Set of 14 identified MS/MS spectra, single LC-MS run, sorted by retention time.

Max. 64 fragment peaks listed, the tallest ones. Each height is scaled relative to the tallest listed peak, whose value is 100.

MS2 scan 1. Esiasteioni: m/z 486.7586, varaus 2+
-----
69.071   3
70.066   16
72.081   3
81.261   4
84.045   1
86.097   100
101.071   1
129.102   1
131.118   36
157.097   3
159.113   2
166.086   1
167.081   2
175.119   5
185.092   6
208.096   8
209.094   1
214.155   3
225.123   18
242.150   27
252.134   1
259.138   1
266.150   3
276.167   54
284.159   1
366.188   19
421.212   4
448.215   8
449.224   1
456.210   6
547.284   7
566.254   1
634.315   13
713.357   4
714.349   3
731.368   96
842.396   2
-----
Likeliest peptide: IQPSVGDTR
Chance of being right: 99%
Alternatives: none found
Peak annotations: imm P 70.066 | imm V 72.081 | imm Q-17 84.045 | imm L/I 86.097 | imm Q 101.071 | int(VG-28) 129.102 | int(VG) 157.097 | int(PS-18) 167.081 | y1 175.119 | int(PS) 185.092 | a2 214.155 | b2-17 225.123 | b2 242.150 | y2-17 259.138 | int(PSV-18) 266.150 | y2 276.167 | int(PSV) 284.159 | y7(2+) 366.188 | y8-18(2+) 421.212 | y4 448.215 | int(PSVGD) 456.210 | y5 547.284 | y6 634.315 | y7-18 713.357 | y7-17 714.349 | y7 731.368 | y8-17 842.396

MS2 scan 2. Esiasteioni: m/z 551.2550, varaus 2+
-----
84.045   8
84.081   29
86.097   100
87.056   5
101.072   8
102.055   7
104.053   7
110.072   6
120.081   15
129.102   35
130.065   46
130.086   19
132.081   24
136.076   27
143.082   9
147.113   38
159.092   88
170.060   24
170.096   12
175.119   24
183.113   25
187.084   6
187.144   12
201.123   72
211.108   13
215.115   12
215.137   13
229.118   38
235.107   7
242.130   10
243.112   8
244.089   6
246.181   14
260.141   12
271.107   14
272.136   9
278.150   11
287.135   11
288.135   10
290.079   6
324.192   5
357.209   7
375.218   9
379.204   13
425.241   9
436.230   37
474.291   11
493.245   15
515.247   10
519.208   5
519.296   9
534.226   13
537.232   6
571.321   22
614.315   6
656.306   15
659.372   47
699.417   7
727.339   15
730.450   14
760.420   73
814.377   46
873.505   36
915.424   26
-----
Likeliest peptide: WTSAYNTMK
Chance of being right: 99%
Alternatives: none found
Peak annotations: imm K-17 84.081 | imm N 87.056 | imm M 104.053 | y1-18 129.102 | y1-17 130.086 | imm Y 136.076 | y1 147.113 | imm W 159.092 | a2 260.141 | y2 278.150 | b2 288.135 | y3 379.204 | y4 493.245 | y5 656.306 | y6 727.339 | y7 814.377 | y8 915.424

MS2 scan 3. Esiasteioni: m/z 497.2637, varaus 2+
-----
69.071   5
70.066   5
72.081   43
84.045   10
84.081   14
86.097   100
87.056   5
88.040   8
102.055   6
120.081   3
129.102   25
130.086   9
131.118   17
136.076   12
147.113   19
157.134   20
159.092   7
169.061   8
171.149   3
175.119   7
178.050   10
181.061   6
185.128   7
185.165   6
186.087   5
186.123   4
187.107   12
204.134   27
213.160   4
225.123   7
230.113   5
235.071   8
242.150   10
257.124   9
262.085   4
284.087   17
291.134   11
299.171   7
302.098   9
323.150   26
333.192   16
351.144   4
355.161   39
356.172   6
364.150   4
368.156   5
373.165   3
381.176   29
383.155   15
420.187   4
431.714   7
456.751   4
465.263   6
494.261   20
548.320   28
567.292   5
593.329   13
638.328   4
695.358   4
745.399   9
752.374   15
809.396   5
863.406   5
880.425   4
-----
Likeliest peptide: IQNAAYWK
Chance of being right: 90%
Alternatives: none found
Peak annotations: imm Q-17 84.045 | imm K-17 84.081 | imm L/I 86.097 | imm N 87.056 | y1-18 129.102 | y1-17 130.086 | imm Y 136.076 | y1 147.113 | imm W 159.092 | b2-17 225.123 | b2 242.150 | int(NAA) 257.124 | y2 333.192 | int(NAAY) 420.187 | y4 567.292 | y5 638.328 | y6 752.374 | y7-17 863.406 | y7 880.425
Probable second peptide in the scan: ALNM(ox)PLYR, 2+, precursor 497.26. Ions: y1 175.119 | b2 185.128 | b3 299.171 | y4 548.320 | y5 695.358 | y6 809.396

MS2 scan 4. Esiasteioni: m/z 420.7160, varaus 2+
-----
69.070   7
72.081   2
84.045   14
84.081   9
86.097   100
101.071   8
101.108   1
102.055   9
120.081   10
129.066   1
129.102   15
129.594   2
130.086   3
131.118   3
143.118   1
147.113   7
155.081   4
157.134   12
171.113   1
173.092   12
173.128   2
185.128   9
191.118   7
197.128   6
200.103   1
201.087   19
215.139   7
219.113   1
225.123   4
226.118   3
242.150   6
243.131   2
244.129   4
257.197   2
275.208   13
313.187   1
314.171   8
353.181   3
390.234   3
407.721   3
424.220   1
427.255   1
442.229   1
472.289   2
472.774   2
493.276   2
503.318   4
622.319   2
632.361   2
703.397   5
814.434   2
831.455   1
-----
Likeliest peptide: AFEAAGFK
Chance of being right: 90%
Alternatives: none found
Peak annotations: imm E-18 84.045 | imm K-17 84.081 | imm K 101.108 | imm E 102.055 | imm F 120.081 | y1-18 129.102 | y1-17 130.086 | y1 147.113 | a2 191.118 | b2 219.113 | y5 493.276 | y6 622.319
Probable second peptide in the scan: IAELQAELDKK, 3+, precursor 419.91. Ions: b2 185.128 | y2 275.208 | b3 314.171 | y3 390.234 | b4 427.255 | y4 503.318 | y5 632.361 | y6 703.397 | y7 831.455

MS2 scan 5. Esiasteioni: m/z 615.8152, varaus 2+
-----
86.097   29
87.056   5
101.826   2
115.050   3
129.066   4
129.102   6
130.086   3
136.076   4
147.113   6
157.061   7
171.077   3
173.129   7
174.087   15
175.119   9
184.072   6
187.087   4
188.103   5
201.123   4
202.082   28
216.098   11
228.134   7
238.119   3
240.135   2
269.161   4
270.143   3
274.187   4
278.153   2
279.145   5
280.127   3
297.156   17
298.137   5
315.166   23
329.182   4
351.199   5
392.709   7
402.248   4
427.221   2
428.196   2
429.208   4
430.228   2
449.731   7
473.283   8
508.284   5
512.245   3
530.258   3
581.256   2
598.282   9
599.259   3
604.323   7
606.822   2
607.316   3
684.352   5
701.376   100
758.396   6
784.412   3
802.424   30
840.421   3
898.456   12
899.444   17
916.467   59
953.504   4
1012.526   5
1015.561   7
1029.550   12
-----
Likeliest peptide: NSLNTPMAQVR
Chance of being right: 99%
Alternatives: none found
Peak annotations: imm L/I 86.097 | a1 87.056 | int(SL-28) 173.129 | a2 174.087 | y1 175.119 | b2-18 184.072 | int(NT-28) 188.103 | int(SL) 201.123 | b2 202.082 | int(NT) 216.098 | int(LN) 228.134 | y2 274.187 | b3-18 297.156 | b3-17 298.137 | b3 315.166 | int(LNT) 329.182 | y7-18(2+) 392.709 | y3 402.248 | int(PMAQ) 428.196 | b4 429.208 | y8-18(2+) 449.731 | y4 473.283 | b5-18 512.245 | b5 530.258 | y5 604.323 | y6-17 684.352 | y6 701.376 | y7-18 784.412 | y7 802.424 | y8-18 898.456 | y8-17 899.444 | y8 916.467 | y9-17 1012.526 | y9 1029.550

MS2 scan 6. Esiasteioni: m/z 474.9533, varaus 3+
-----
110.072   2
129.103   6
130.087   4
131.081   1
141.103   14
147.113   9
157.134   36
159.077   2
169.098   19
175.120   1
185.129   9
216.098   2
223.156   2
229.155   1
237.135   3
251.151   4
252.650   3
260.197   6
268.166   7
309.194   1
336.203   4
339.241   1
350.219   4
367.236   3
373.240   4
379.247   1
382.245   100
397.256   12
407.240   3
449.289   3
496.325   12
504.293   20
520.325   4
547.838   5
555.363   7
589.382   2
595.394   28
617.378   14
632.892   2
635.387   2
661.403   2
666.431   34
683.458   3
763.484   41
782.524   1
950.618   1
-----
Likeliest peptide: TGGLSGPAVKPVALR
Chance of being right: 90%
Alternatives: none found
Peak annotations: a2 131.081 | b2 159.077 | y1 175.120 | b3 216.098 | y11(2+) 547.838 | y5 555.363 | y13(2+) 632.892 | y14(2+) 661.403 | y6-17 666.431 | y6 683.458 | y7 782.524 | y9 950.618
Probable second peptide in the scan: ALPAVVHIK, 2+, precursor 474.31. Ions: y1 147.113 | b2 185.129 | y2 260.197 | y3 397.256 | y4 496.325 | y5 595.394 | y7 763.484

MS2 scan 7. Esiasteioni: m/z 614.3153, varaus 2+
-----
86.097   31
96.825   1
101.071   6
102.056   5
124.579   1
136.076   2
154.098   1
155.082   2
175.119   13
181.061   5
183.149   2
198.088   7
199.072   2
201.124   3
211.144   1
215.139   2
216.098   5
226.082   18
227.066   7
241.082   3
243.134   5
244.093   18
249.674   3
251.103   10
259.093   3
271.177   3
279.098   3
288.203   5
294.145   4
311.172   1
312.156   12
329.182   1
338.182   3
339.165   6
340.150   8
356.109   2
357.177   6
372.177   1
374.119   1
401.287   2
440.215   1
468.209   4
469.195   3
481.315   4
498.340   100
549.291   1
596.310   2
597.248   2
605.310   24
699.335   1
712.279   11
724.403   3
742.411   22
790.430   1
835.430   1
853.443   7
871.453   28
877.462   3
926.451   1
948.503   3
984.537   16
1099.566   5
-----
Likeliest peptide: QDIEEDPIIR
Chance of being right: 99%
Alternatives: none found
Peak annotations: imm L/I 86.097 | a1 101.071 | imm E 102.056 | y1 175.119 | int(PI-28) 183.149 | int(PI) 211.144 | int(IE-28) 215.139 | a2 216.098 | b2-18 226.082 | b2-17 227.066 | int(EE-18) 241.082 | int(IE) 243.134 | b2 244.093 | int(EE) 259.093 | y2-17 271.177 | y2 288.203 | a3 329.182 | b3-18 339.165 | b3-17 340.150 | int(EED-18) 356.109 | b3 357.177 | int(IEE) 372.177 | int(EED) 374.119 | y3 401.287 | b4-18 468.209 | b4-17 469.195 | y4-17 481.315 | y4 498.340 | b5-18 597.248 | precursor-18(2+) 605.310 | b6-18 712.279 | y6-18 724.403 | y6 742.411 | y7-18 853.443 | y7 871.453 | y8 984.537 | y9 1099.566
Probable second peptide in the scan: DYASLQSSLDK, 2+, precursor 613.80. Ions: b2 279.098 | y5 549.291 | y7 790.430 | y8 877.462 | y9 948.503

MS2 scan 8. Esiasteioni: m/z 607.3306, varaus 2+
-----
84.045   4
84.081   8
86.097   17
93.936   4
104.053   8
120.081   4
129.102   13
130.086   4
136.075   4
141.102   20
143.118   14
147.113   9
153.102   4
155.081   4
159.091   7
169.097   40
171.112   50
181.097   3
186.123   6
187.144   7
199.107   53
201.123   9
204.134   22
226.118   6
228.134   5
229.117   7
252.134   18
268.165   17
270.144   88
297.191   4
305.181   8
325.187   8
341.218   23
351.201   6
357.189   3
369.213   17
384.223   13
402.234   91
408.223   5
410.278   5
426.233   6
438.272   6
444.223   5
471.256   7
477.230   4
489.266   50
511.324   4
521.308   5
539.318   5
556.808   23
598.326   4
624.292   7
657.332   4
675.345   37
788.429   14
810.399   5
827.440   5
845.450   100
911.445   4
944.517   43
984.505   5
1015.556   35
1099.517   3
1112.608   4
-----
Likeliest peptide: TPAVGLWSPTGK
Chance of being right: 99%
Alternatives: none found
Peak annotations: imm K-17 84.081 | imm L/I 86.097 | y1-18 129.102 | y1-17 130.086 | int(PA-28) 141.102 | y1 147.113 | imm W 159.091 | int(PA) 169.097 | a2 171.112 | b2-18 181.097 | y2-18 186.123 | b2 199.107 | y2 204.134 | int(AVG) 228.134 | b3-18 252.134 | int(PAV) 268.165 | b3 270.144 | y3 305.181 | int(PAVG) 325.187 | a4 341.218 | b4-18 351.201 | int(GLW) 357.189 | b4 369.213 | y4-18 384.223 | y4 402.234 | b5-18 408.223 | b5 426.233 | int(PAVGL) 438.272 | int(GLWS) 444.223 | y5-18 471.256 | y5 489.266 | a6 511.324 | b6-18 521.308 | b6 539.318 | y11(2+) 556.808 | precursor-18(2+) 598.326 | y6-18 657.332 | y6 675.345 | y7 788.429 | y8-18 827.440 | y8 845.450 | y9 944.517 | y10 1015.556 | y11 1112.608

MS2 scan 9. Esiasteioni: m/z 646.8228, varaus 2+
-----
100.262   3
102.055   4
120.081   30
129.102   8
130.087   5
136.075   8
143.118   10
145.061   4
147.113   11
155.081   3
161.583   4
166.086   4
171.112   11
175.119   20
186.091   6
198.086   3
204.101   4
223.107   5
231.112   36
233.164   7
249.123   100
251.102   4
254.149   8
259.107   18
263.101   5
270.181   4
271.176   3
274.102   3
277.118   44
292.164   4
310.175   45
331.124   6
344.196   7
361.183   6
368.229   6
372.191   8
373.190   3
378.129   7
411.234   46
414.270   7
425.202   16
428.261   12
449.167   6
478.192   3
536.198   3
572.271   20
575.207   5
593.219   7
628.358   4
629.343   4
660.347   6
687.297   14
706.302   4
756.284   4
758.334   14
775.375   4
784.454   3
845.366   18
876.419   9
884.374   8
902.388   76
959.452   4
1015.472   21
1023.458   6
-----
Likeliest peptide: GIVM(ox)TDWIGER
Chance of being right: 90%
Alternatives: none found
Peak annotations: imm E 102.055 | a2 143.118 | b2 171.112 | y1 175.119 | b3 270.181 | y3 361.183 | y5 660.347 | y6 775.375 | y7 876.419 | y8-64 959.452 | y8 1023.458
Probable second peptide in the scan: EFIGSADFDYK, 2+, precursor 646.29. Ions: y1 147.113 | b2 277.118 | y2 310.175 | y3 425.202 | y4 572.271 | y5 687.297 | y6 758.334 | y7 845.366 | y8 902.388 | y9 1015.472

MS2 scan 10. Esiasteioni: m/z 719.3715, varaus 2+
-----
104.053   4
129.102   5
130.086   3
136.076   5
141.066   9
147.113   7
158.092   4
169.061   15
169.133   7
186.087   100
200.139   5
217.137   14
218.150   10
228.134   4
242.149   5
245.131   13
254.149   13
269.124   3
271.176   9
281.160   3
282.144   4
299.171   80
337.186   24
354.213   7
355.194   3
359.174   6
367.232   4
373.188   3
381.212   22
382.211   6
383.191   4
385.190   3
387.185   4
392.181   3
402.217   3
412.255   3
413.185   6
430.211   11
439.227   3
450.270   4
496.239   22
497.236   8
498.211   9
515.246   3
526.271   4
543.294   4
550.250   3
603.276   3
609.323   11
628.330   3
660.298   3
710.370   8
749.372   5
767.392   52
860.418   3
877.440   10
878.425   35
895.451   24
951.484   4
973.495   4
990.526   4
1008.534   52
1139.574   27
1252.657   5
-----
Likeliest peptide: ANLMLQGTIDYAK
Chance of being right: 99%
Alternatives: none found
Peak annotations: imm M 104.053 | y1-18 129.102 | y1-17 130.086 | imm Y 136.076 | y1 147.113 | a2 158.092 | b2-17 169.061 | b2 186.087 | y2-18 200.139 | int(LM-28) 217.137 | y2 218.150 | int(NL) 228.134 | int(LQ) 242.149 | int(LM) 245.131 | a3 271.176 | b3-18 281.160 | b3-17 282.144 | b3 299.171 | int(NLM) 359.174 | int(MLQ) 373.188 | y3 381.212 | int(GTID) 387.185 | int(IDY) 392.181 | a4 402.217 | b4-17 413.185 | b4 430.211 | y8-18(2+) 439.227 | y4 496.239 | b5-17 526.271 | b5 543.294 | y5 609.323 | y6 710.370 | y7 767.392 | y8-18 877.440 | y8-17 878.425 | y8 895.451 | y9-18 990.526 | y9 1008.534 | y10 1139.574 | y11 1252.657

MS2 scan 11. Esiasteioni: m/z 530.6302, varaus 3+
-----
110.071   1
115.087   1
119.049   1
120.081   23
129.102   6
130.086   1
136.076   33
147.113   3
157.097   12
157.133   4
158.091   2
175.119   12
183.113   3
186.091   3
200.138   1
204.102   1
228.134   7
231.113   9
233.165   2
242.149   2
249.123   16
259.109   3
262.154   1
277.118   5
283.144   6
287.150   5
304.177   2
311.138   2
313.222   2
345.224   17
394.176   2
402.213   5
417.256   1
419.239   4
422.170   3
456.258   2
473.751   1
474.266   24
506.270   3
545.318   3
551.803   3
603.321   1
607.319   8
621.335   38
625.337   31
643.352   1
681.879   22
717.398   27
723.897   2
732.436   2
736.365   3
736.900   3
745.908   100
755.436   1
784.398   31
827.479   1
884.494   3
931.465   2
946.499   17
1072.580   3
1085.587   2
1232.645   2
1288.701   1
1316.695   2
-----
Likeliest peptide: VGAIFRPIETSPFR
Chance of being right: 99%
Alternatives: none found
Peak annotations: imm F 120.081 | a2 129.102 | b2 157.097 | y1-17 158.091 | y1 175.119 | a3 200.138 | b3 228.134 | int(GAI) 242.149 | y2-18 304.177 | y3-17 402.213 | y3 419.239 | y8(2+) 473.751 | y4 506.270 | y9(2+) 551.803 | y5 607.319 | y10(2+) 625.337 | y11(2+) 681.879 | y12(2+) 717.398 | y6 736.365 | y13-18(2+) 736.900 | y13(2+) 745.908 | y8 946.499 | y10-17 1232.645
Probable second peptide in the scan: EFYFEGLR, 2+, precursor 530.76. Ions: b2 277.118 | y3 345.224 | y4 474.266 | y5 621.335 | y6 784.398 | y7 931.465

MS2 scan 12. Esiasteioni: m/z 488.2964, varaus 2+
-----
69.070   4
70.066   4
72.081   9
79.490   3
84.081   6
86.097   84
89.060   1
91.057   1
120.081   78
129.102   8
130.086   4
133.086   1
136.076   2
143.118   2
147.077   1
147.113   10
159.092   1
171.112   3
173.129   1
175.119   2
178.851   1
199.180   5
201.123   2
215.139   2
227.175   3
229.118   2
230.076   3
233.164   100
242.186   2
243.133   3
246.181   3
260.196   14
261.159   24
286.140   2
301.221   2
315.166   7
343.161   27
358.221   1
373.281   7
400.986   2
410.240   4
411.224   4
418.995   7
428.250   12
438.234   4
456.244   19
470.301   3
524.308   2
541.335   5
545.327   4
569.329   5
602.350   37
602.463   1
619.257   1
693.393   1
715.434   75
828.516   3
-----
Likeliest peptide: FIIGGDILK
Chance of being right: 99%
Alternatives: none found
Peak annotations: imm K-17 84.081 | imm L/I 86.097 | imm F 120.081 | y1-18 129.102 | y1-17 130.086 | int(IG-28) 143.118 | y1 147.113 | int(IG) 171.112 | int(II-28) 199.180 | int(DI-28) 201.123 | int(II) 227.175 | int(DI) 229.118 | int(GGD) 230.076 | a2 233.164 | y2-18 242.186 | y2 260.196 | b2 261.159 | int(GDI) 286.140 | int(IGGD) 343.161 | y7(2+) 358.221 | y3 373.281 | y4-18 470.301 | y5 545.327 | y6 602.350 | y7 715.434 | y8 828.516

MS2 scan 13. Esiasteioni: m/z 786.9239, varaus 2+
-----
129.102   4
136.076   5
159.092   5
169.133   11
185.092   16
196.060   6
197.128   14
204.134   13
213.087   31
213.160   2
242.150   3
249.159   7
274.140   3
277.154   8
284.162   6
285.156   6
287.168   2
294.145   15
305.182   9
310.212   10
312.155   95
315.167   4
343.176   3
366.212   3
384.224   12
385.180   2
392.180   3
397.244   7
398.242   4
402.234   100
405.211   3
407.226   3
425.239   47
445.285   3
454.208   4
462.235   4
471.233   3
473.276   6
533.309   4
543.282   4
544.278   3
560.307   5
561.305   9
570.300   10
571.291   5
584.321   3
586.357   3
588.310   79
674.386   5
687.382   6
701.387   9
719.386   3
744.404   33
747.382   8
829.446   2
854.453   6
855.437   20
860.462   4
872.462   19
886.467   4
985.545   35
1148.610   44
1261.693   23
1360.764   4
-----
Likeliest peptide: DPVLYIQGVWPTGK
Chance of being right: 99%
Alternatives: none found
Peak annotations: y1-18 129.102 | imm Y 136.076 | imm W 159.092 | int(PV-28) 169.133 | a2 185.092 | int(PV) 197.128 | y2 204.134 | b2 213.087 | int(VL) 213.160 | int(IQ) 242.150 | int(LY-28) 249.159 | int(LY) 277.154 | a3 284.162 | int(QGV) 285.156 | y3-18 287.168 | b3-18 294.145 | y3 305.182 | int(PVL) 310.212 | b3 312.155 | int(GVW) 343.176 | y4-18 384.224 | a4 397.244 | int(IQGV) 398.242 | y4 402.234 | int(YIQ) 405.211 | b4-18 407.226 | b4 425.239 | int(YIQG) 462.235 | int(QGVW) 471.233 | int(PVLY) 473.276 | y5-17 571.291 | int(PVLYI) 586.357 | y6 687.382 | b6 701.387 | y7 744.404 | b7 829.446 | y8-18 854.453 | y8-17 855.437 | y8 872.462 | b8 886.467 | y10 1148.610 | y11 1261.693 | y12 1360.764

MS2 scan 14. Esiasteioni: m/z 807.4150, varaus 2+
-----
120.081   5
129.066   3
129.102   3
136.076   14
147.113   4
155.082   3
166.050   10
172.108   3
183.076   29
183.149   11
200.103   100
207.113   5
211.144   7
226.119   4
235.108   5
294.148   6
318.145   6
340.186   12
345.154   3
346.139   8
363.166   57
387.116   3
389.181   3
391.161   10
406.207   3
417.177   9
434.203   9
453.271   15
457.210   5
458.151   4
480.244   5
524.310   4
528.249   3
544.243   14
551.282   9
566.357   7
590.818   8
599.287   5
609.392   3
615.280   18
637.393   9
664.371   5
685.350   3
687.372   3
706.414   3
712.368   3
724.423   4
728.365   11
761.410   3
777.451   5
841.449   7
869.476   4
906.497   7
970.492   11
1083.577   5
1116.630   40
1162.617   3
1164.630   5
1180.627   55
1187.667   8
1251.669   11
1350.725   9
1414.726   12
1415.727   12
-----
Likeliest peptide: AQYAPIELIASYM(ox)K
Chance of being right: 99%
Alternatives: none found
Peak annotations: y1-18 129.102 | imm Y 136.076 | y1 147.113 | a2 172.108 | b2-17 183.076 | int(PI-28) 183.149 | b2 200.103 | int(YA-28) 207.113 | int(PI) 211.144 | int(YA) 235.108 | y2 294.148 | int(PIE) 340.186 | b3-18 345.154 | b3-17 346.139 | b3 363.166 | a4 406.207 | b4-17 417.177 | b4 434.203 | int(PIEL) 453.271 | y3 457.210 | y4-64 480.244 | y4 544.243 | y5-64 551.282 | int(PIELI) 566.357 | y10(2+) 590.818 | y5 615.280 | int(PIELIA) 637.393 | y6-64 664.371 | y6 728.365 | y7-64 777.451 | y7 841.449 | y8-64 906.497 | y8 970.492 | y9 1083.577 | y10-64 1116.630 | y10-18 1162.617 | y10 1180.627 | y11-64 1187.667 | y11 1251.669 | y12-64 1350.725 | y12 1414.726 | y12 M+1 1415.727

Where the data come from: Sample from Segatella baroniae B14. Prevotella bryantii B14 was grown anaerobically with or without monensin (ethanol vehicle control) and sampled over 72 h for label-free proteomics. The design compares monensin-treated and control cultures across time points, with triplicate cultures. The sample: strain: B14; material: cells; medium: M2-B. The peptides come from proteins digested with trypsin. Instrument = Q Exactive HF; fragmentation = HCD.